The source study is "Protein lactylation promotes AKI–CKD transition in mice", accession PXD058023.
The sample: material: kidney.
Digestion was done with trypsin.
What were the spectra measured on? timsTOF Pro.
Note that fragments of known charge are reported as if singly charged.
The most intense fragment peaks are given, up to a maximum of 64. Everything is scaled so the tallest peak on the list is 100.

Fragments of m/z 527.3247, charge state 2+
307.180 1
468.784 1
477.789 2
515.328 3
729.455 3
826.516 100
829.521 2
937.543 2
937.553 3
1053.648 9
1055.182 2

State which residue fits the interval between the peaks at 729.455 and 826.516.
It works out to 97.061, which fits proline (P) (residue mass 97.053).

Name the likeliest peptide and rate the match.
VQPK[+86.0368]QLVR
Certainty: good, 90%
Other possibilities: none in contention

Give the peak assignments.
b3-H2O at 307.180; y7(2+) at 477.789; y4 at 515.328; y5 at 729.455; y6 at 826.516; y7-NH3 at 937.543; prec at 1053.648

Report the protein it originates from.
Inter-alpha-trypsin inhibitor heavy chain H3 (Itih3, Q61704), residues 173 to 180.